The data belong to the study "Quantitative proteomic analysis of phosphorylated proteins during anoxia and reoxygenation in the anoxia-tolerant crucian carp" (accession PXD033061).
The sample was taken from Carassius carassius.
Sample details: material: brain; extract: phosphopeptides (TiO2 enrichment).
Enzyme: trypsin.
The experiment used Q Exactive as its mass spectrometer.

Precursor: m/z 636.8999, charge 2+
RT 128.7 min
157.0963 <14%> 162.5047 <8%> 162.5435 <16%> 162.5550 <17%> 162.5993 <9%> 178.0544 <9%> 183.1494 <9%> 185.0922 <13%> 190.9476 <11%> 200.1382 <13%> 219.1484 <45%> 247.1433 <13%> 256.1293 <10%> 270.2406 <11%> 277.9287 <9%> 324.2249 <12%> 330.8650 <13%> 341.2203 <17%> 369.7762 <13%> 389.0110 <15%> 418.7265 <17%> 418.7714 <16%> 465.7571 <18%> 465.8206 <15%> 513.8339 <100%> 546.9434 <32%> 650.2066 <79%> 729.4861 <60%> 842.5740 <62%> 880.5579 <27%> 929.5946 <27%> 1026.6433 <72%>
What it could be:
#1 FVPSLSAVILVK (0.90)
Modifications: none
Elemental formula: C62H105N13O15
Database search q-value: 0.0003
Neutral mass: 1271.785 Da
Matched peaks:
157.0963 <14%> [int PS-CO] 162.5047 <8%> [n/a] 162.5435 <16%> [n/a] 162.5550 <17%> [n/a] 162.5993 <9%> [n/a] 178.0544 <9%> [n/a] 183.1494 <9%> [n/a] 185.0922 <13%> [int PS] 190.9476 <11%> [n/a] 200.1382 <13%> [n/a] 219.1484 <45%> [a2] 247.1433 <13%> [b2] 256.1293 <10%> [n/a] 270.2406 <11%> [n/a] 277.9287 <9%> [n/a] 324.2249 <12%> [n/a] 330.8650 <13%> [n/a] 341.2203 <17%> [n/a] 369.7762 <13%> [n/a] 389.0110 <15%> [n/a] 418.7265 <17%> [n/a] 418.7714 <16%> [n/a] 465.7571 <18%> [n/a] 465.8206 <15%> [n/a] 513.8339 <100%> [y10++] 546.9434 <32%> [n/a] 650.2066 <79%> [n/a] 729.4861 <60%> [y7] 842.5740 <62%> [y8] 880.5579 <27%> [n/a] 929.5946 <27%> [y9] 1026.6433 <72%> [y10]